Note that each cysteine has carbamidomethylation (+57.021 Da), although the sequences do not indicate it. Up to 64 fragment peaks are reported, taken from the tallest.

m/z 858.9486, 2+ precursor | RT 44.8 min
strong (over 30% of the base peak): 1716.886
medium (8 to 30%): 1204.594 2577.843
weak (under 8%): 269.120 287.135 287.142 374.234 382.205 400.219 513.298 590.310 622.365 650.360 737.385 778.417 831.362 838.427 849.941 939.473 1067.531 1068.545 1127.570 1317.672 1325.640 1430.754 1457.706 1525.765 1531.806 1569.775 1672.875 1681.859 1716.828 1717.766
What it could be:
1. GQTLLHQTTFTDNIK (prob. 99%)
Elemental formula: C75H121N21O25
Calculated monoisotopic mass: 1715.8842 Da
Matched intensity: 82%
Backbone bonds with an ion: 11 of 14
Fragment ions:
269.120	b3-H2O
287.135	b3
374.234	y3
382.205	b4-H2O
400.219	b4
513.298	b5
590.310	y5
622.365	a6
650.360	b6
737.385	y6
778.417	b7
838.427	y7
849.941	precursor-H2O^2+
939.473	y8
1067.531	y9
1127.570	b10
1204.594	y10
1317.672	y11
1325.640	b12-H2O
1430.754	y12
1457.706	b13
1531.806	y13
1716.886	precursor

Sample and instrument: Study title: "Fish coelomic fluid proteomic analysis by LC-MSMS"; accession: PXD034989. Whole fluids stacked on NuPAGE gel and in-gel trypsin digested; HPLC fractions digested in solution. nanoLC on Aurora C18 column with 120 min (fluids) or 40 min (fractions) gradient, timsTOF Pro PASEF DDA. Proteins were subjected to digestion with trypsin. MS/MS acquired on timsTOF Pro.